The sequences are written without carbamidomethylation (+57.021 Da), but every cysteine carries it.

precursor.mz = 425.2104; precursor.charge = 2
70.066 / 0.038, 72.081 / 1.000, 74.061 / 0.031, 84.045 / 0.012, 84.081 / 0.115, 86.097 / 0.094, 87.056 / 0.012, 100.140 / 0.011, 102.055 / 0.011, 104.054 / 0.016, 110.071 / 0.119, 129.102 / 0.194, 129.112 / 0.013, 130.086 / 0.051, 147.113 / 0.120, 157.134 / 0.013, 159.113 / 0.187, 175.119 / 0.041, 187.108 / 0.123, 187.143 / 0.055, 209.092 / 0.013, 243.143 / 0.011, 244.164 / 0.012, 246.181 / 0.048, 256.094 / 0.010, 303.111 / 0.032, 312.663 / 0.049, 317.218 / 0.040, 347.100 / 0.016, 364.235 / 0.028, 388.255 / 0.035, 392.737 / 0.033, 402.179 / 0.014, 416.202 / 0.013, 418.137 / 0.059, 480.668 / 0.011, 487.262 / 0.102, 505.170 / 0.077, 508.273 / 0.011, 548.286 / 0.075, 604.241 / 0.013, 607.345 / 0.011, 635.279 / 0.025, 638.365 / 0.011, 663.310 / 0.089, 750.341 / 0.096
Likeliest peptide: VSDCAAVK - 99%
Elemental formula: C34H60N10O13S
Calculated mass: 848.4062 Da
Cleavages seen: 7 of 7
Species: Nasonia vitripennis
Observed mass: 848.406 Da
Order not shown by the fragments: none
Explained peaks: imm(V) = 72.081; imm(K-17) = 84.081; y1-18 = 129.102; y1-17 = 130.086; y1 = 147.113; a2 = 159.113; b2 = 187.108; y2 = 246.181; internal CAA = 303.111; y3 = 317.218; internal DCA = 347.100; y4 = 388.255; internal CAAV = 402.179; precursor-18^2 = 416.202; internal DCAA = 418.137; y5 = 548.286; b6 = 604.241; y6 = 663.310; y7 = 750.341

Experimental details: The sample under study is from Nasonia vitripennis. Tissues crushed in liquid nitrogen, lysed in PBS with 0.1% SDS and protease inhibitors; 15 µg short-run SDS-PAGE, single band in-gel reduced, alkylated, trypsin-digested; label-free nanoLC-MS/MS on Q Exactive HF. Digest: trypsin. MS instrument: Q Exactive HF.